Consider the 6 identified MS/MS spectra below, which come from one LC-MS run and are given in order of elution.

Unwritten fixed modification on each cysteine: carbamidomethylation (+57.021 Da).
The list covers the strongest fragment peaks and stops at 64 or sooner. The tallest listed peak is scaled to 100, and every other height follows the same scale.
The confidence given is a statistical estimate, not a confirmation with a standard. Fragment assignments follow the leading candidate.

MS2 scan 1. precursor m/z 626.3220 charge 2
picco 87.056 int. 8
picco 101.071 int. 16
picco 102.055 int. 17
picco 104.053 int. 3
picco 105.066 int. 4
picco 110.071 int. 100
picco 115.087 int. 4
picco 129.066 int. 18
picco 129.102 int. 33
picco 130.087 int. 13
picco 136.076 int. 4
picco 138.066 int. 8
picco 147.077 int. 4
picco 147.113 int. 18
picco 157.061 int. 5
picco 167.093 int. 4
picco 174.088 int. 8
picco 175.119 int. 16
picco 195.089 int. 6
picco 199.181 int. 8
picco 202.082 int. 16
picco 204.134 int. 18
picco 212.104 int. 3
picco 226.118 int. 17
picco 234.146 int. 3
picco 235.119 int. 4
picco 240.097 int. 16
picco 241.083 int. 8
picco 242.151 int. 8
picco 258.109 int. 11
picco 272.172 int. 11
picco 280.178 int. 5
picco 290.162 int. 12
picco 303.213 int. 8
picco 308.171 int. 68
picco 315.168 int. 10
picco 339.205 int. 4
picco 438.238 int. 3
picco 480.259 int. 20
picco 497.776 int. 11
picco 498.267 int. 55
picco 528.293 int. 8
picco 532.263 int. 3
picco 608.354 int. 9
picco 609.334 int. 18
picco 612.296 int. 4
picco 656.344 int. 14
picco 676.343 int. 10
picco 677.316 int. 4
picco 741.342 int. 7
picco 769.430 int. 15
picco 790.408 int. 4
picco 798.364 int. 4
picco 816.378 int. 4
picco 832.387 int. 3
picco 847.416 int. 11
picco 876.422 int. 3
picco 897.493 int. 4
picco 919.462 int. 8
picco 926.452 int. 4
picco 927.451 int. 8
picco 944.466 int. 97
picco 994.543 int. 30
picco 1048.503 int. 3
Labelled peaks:
147.113,y(1) +K
204.134,y(2) +G
677.316,y(6)
847.416,y(8) +GL
944.466,y(9) +P
308.171,b(3) +LGH
919.462,b(9)
1048.503,b(10) +E
129.102,y(1)-H2O
130.087,y(1)-NH3
315.168,y(3)-H2O
926.452,y(9)-H2O
532.263,y(10)-H2O(2+)
290.162,b(3)-H2O
280.178,a(3)
167.093,int. GH-CO
195.089,int. GH
235.119,int. HP
240.097,int. QE-H2O
258.109,int. QE
612.296,int. PGLSQE
101.071,imm. Q
102.055,imm. E
110.071,imm. H
Best candidate: LGHPGLSQEEGK
Probability: 99%
Modified residues: none | Chemical formula: C53H86N16O19 | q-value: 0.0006

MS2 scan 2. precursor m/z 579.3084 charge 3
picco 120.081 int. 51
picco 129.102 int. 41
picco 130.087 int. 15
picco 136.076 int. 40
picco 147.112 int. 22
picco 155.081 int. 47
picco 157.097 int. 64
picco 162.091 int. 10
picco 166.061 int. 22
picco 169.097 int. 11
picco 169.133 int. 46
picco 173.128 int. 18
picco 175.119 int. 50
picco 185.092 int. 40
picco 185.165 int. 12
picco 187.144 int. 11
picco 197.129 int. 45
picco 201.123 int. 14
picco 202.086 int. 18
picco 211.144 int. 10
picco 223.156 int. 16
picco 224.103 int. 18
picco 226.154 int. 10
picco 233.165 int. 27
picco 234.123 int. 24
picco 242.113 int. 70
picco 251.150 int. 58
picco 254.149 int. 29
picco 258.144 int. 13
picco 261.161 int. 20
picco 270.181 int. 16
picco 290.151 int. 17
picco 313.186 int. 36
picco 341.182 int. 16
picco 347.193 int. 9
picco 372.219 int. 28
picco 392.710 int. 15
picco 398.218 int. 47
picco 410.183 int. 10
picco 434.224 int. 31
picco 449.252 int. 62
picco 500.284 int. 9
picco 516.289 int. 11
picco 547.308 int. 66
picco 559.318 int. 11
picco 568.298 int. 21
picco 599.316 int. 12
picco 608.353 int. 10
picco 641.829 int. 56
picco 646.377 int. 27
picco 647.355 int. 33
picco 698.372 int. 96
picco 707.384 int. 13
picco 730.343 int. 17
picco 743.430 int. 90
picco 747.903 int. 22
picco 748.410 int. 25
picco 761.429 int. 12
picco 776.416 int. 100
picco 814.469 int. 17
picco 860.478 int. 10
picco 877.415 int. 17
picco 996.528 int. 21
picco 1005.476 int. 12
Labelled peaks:
175.119,y(1) +R
568.298,y(9)(2+)
641.829,y(10)(2+) +F
698.372,y(11)(2+) +L
747.903,y(12)(2+) +V
776.416,y(13)(2+) +G
185.092,b(2) +SP
242.113,b(3) +G
341.182,b(4) +V
730.343,y(6)-NH3
877.415,y(7)-NH3
1005.476,y(8)-NH3
224.103,b(3)-H2O
157.097,a(2)
313.186,a(4)
254.149,int. PGV
270.181,int. GVL
120.081,imm. F
748.410,y(12)(2+)+i
Best candidate: SPGVLFLQFGEETRR
Probability: 90%
Modified residues: none | Chemical formula: C78H122N22O23 | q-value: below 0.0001

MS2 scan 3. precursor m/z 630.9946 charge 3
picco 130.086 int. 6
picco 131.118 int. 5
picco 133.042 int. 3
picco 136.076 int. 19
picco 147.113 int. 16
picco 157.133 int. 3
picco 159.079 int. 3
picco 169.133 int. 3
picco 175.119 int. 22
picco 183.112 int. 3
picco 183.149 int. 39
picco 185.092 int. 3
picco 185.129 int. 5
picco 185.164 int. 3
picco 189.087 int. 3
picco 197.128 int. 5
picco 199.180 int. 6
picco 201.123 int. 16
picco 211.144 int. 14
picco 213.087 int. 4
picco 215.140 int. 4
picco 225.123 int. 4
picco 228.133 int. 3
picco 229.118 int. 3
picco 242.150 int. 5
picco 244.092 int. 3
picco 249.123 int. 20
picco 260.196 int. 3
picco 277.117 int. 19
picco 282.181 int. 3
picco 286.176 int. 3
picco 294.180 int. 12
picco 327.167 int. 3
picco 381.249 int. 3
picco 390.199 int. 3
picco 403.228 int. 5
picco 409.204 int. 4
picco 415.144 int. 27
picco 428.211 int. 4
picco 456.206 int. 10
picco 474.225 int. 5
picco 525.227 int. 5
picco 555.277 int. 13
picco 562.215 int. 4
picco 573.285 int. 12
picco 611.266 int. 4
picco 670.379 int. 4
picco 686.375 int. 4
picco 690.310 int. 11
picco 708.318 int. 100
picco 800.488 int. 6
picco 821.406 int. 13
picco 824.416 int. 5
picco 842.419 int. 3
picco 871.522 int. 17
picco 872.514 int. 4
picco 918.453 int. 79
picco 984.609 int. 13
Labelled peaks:
147.113,y(1) +K
294.180,y(2) +F
409.204,y(3) +D
611.266,y(5) +SD
708.318,y(6) +P
821.406,y(7) +L
918.453,y(8) +P
159.079,b(2) +TG
474.225,b(5) +ESV
573.285,b(6) +V
686.375,b(7) +L
130.086,y(1)-NH3
690.310,y(6)-H2O
456.206,b(5)-H2O
555.277,b(6)-H2O
842.419,b(9)-H2O
183.112,int. LS-H2O
183.149,int. IP-CO
185.092,int. PS
201.123,int. LS
211.144,int. IP
286.176,int. SVV
415.144,int. PSDD
562.215,int. PSDDF
Best candidate: TGESVVLSSIPLPSDDFK
Probability: 99%
Modified residues: none | Chemical formula: C84H135N19O30 | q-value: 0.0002

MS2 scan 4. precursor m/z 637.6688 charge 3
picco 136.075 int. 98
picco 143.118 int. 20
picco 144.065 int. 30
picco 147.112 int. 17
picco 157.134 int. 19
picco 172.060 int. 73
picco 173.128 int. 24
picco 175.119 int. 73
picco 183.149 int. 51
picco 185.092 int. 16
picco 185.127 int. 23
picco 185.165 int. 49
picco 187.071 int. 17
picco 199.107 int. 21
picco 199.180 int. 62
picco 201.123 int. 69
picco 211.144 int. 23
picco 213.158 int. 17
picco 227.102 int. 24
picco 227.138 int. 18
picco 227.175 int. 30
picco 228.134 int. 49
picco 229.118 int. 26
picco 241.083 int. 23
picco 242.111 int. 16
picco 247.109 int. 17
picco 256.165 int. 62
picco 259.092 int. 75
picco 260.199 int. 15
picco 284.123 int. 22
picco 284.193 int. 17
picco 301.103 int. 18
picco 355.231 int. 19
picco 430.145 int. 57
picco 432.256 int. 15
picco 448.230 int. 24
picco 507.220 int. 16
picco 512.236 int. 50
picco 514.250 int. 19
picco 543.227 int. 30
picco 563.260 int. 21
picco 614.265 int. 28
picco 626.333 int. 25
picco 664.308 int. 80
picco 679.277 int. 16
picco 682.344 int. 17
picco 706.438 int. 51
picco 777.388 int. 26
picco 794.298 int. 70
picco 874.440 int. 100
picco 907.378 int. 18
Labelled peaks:
175.119,y(1) +R
448.230,y(3) +CL
563.260,y(4) +D
664.308,y(5) +T
777.388,y(6) +L
874.440,y(7) +P
227.175,b(2) +LI
199.180,a(2)
284.123,int. PEG
512.236,int. PEGID
Best candidate: LIPEGIDIGEPLTDCLR
Probability: 90%
Modified residues: only the fixed ones | Chemical formula: C83H139N21O28S | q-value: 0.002

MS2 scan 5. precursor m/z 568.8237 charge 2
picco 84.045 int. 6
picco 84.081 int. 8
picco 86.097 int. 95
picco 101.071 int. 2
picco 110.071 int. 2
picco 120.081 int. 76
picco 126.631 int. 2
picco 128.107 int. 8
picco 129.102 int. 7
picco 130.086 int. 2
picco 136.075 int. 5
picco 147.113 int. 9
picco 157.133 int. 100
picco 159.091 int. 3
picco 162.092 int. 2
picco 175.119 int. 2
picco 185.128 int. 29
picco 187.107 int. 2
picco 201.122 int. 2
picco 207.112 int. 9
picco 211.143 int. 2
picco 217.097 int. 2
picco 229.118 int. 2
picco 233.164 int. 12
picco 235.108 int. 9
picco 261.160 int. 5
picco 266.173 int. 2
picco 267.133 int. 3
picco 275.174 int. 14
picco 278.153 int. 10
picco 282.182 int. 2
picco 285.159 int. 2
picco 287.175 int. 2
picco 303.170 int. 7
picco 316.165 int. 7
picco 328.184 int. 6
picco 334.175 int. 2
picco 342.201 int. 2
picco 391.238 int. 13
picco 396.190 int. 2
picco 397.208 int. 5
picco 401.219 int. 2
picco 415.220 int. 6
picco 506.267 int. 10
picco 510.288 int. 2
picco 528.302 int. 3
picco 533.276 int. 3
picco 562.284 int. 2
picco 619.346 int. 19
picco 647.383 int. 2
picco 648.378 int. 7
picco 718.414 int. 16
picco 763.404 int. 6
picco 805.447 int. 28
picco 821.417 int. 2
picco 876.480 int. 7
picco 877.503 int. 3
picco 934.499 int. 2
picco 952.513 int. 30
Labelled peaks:
147.113,y(1) +K
278.153,y(2) +M
391.238,y(3) +L
506.267,y(4) +D
619.346,y(5) +L
718.414,y(6) +V
805.447,y(7) +S
952.513,y(8) +F
185.128,b(2) +AI
129.102,y(1)-H2O
130.086,y(1)-NH3
934.499,y(8)-H2O
401.219,b(4)-H2O
157.133,a(2)
187.107,int. SV
201.122,int. LD-CO
207.112,int. FS-CO
217.097,int. FS-H2O
229.118,int. LD
233.164,int. IF-CO
235.108,int. FS
261.160,int. IF
316.165,int. FSV-H2O
328.184,int. VLD
334.175,int. FSV
342.201,int. LDL
415.220,int. SVLD
84.081,imm. K-NH3
86.097,imm. L/I
120.081,imm. F
Best candidate: AIFSVLDLMK
Probability: 99%
Modified residues: none | Chemical formula: C53H89N11O14S | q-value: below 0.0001

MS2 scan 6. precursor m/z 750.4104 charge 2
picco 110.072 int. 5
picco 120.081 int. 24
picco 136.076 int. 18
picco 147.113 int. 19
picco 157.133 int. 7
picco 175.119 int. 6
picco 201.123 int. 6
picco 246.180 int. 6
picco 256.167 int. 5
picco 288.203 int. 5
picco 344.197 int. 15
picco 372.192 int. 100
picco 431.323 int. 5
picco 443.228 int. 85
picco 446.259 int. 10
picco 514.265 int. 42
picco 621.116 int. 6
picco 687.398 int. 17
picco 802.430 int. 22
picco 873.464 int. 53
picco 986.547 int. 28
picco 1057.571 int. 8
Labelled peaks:
147.113,y(1) +K
246.180,y(2) +V
446.259,y(4) +EA
687.398,y(6) +LQ
802.430,y(7) +D
873.464,y(8) +A
986.547,y(9) +L
1057.571,y(10) +A
372.192,b(3) +(pyro)-QFL
443.228,b(4) +A
514.265,b(5) +A
344.197,a(3)
256.167,int. LAA
120.081,imm. F
Best candidate: (pyro)-QFLAALADLQEAVK
Probability: 99%
Modified residues: cyclisation to pyroglutamate on the N-terminus | Chemical formula: C69H110N16O21 | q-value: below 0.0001

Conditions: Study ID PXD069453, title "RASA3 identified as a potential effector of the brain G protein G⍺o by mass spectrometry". Sample organism: Mus musculus. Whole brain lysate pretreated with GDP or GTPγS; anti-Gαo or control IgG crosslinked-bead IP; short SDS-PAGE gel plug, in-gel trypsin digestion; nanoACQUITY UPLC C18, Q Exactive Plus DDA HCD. Experimental condition: material: whole brain lysate immunoprecipitate; treatment: anti-Gαo IP, GTPγS; dose: 100 µM nucleotide; extract: gel plug in-gel tryptic digest. Digestion enzyme: trypsin. The experiment used Q Exactive Plus as its mass spectrometer.